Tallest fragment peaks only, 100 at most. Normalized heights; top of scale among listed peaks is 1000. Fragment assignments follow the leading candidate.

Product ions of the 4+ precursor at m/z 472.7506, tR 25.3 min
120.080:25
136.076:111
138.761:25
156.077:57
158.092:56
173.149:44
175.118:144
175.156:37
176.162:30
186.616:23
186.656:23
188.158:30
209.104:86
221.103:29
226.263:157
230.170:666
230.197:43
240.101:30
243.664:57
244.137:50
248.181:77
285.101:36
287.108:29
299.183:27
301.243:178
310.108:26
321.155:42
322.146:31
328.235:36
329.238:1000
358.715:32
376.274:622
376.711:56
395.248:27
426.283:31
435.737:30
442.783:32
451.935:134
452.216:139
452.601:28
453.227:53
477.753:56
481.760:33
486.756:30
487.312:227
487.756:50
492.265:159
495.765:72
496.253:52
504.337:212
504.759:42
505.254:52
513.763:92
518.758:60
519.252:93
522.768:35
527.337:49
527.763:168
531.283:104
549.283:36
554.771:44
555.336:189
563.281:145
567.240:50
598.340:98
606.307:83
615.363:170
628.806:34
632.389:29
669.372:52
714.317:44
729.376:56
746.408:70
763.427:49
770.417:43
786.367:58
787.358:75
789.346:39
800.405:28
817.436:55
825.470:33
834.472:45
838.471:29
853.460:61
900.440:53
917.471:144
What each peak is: {"y1": 376.274, "y2": 504.337, "y3": 632.389, "y4": 763.427, "y5": 834.472, "b1": 329.238, "b2": 426.283, "b3": 555.336, "b4": 669.372, "b5": 770.417, "b6": 917.471, "b7^2": 527.763, "b8^2": 563.281, "b9^2": 628.806, "y2-NH3": 487.312, "y3-NH3": 615.363, "y4-NH3": 746.408, "y5-NH3": 817.436, "y6-NH3^2": 477.753, "b6-CH4SO": 853.460, "b6-NH3": 900.440, "b7-H2O^2": 518.758, "b7-NH3^2": 519.252, "b8-NH3^2": 554.771, "a1": 301.243, "a3": 527.337, "internal HA": 209.104, "internal M[+15.9949]H": 285.101, "whole tag": 230.170}
First choice: [+229.1629]-VPENTM[+15.9949]HAMQQK[+229.1629] (prob. 99%)
Modifications: a TMT 6/10/11-plex tag on the N-terminus, oxidation on M6 and a TMT 6/10/11-plex tag on K12
Error: -0.8 ppm
Matched intensity: 60%
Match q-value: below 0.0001
From protein: Alpha-actinin-1 (ACTN1, P12814)
Organism: Homo sapiens
Stretches of unproven order: none

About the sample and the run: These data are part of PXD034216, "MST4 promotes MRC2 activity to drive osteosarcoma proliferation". Sample species: Homo sapiens. The sample: strain: SaOS-2; material: osteosarcoma cells; tmt mix: MST4 overexpression and empty vector control, three replicates each. The peptides result from digestion with trypsin. Instrument = Orbitrap Fusion; fragmentation = HCD.